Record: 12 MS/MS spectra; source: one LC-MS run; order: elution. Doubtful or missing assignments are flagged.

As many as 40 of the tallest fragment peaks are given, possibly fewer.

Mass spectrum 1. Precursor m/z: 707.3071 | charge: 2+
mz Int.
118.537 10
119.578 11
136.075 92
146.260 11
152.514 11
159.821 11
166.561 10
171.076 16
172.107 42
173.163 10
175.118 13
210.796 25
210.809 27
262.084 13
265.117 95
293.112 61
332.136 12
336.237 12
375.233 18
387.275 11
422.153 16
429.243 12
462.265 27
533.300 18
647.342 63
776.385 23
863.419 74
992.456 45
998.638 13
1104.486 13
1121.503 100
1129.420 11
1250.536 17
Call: unknown

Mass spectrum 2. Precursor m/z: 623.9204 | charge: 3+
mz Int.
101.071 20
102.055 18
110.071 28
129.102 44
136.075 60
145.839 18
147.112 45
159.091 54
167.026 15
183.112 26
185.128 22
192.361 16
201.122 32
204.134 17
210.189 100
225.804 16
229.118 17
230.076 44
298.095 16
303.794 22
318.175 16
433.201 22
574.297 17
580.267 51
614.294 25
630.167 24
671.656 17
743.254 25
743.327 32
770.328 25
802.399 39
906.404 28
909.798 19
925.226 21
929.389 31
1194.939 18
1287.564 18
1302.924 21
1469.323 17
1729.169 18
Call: none found

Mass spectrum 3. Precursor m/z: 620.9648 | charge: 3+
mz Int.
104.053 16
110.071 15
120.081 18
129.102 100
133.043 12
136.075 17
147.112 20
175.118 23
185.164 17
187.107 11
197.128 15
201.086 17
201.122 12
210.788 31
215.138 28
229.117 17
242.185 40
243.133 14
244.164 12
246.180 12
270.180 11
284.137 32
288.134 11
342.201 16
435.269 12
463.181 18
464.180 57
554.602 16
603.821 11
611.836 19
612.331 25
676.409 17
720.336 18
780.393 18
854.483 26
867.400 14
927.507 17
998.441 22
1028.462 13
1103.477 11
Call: no reliable match

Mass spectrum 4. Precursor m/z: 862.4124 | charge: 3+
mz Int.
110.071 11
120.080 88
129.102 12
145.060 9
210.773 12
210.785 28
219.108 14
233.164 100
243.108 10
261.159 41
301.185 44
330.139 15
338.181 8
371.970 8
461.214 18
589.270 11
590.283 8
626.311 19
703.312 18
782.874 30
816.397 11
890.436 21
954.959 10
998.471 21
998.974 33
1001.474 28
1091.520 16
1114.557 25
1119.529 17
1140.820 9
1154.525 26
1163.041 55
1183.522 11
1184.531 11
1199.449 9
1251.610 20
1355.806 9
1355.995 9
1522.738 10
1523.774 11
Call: unassigned

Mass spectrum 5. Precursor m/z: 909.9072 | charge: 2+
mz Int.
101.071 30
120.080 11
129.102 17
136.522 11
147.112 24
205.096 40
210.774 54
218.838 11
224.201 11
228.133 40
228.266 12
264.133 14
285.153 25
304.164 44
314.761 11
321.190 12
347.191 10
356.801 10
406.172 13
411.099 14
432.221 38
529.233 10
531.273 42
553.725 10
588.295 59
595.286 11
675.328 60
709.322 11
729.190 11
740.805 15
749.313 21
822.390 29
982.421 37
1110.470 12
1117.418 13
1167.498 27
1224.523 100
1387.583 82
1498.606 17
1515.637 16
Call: no confident match

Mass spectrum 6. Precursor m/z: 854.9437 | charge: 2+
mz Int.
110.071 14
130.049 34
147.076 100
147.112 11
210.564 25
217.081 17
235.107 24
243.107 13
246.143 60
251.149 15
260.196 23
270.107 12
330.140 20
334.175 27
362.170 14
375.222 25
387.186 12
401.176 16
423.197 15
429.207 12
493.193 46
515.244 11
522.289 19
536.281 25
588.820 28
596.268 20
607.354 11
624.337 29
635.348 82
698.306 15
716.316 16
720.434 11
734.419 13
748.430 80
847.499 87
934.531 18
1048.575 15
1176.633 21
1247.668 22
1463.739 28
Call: unknown

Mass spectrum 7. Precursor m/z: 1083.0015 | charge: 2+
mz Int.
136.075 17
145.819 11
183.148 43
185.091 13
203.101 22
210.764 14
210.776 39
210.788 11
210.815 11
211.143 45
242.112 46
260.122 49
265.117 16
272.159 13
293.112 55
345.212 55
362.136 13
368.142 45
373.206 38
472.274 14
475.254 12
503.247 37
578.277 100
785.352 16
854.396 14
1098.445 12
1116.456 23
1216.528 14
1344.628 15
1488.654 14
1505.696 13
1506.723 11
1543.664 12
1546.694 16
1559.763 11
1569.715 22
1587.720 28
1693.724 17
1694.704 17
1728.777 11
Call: no reliable match

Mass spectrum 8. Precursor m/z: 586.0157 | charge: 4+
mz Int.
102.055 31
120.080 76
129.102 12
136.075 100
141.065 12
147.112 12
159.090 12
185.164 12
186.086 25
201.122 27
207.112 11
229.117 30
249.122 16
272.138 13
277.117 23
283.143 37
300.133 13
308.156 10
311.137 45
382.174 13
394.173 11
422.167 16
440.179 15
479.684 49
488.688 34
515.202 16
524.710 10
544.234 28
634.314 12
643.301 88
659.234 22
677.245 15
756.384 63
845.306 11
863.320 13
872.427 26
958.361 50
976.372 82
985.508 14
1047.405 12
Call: unidentified

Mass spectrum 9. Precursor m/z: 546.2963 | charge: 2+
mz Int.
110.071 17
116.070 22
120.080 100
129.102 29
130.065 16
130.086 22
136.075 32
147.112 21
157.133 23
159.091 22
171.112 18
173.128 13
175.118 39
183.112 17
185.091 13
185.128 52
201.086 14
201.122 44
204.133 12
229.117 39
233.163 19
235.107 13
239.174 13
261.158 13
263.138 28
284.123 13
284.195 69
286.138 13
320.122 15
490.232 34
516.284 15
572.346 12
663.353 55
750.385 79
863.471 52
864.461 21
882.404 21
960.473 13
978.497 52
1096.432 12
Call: LDLSFNNLR (98%)
Modified residues: none
Share of listed intensity explained: 43%
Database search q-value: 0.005
Protein: Leucine-rich melanocyte differentiation-associated protein-like (LOC116290417, A0A6P8HE46)
Fragment annotation:
120.08  immonium F
175.12  y1
201.12  a2
229.12  b2
235.11  int. SF
516.28  y4
663.35  y5
750.39  y6
863.47  y7
978.50  y8

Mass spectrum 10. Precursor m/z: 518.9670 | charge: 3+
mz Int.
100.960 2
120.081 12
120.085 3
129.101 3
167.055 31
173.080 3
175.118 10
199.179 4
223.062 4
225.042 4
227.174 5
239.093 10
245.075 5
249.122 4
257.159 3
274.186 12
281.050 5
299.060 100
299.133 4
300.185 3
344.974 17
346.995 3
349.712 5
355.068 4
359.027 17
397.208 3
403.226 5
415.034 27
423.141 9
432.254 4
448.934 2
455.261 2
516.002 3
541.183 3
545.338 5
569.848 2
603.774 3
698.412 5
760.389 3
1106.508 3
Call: no confident match

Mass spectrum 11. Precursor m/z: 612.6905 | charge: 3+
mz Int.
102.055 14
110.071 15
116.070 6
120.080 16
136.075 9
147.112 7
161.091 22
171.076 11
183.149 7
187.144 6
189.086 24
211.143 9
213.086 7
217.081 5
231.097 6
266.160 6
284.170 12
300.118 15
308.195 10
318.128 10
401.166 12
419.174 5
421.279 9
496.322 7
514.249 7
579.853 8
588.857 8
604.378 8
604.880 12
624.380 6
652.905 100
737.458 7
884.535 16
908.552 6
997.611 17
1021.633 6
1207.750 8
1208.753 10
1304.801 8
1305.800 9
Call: unidentified

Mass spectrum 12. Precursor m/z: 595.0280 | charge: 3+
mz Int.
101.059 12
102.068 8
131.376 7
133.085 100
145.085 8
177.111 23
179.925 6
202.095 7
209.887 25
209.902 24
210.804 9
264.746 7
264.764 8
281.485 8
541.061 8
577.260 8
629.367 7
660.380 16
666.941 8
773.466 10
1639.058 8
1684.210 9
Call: no confident match

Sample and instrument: The origin of the sample is Actinia fragacea. Sample conditions: extract: SDT buffer protein extract, trypsin digest. The enzyme used for digestion was trypsin. MS used: Q Exactive HF.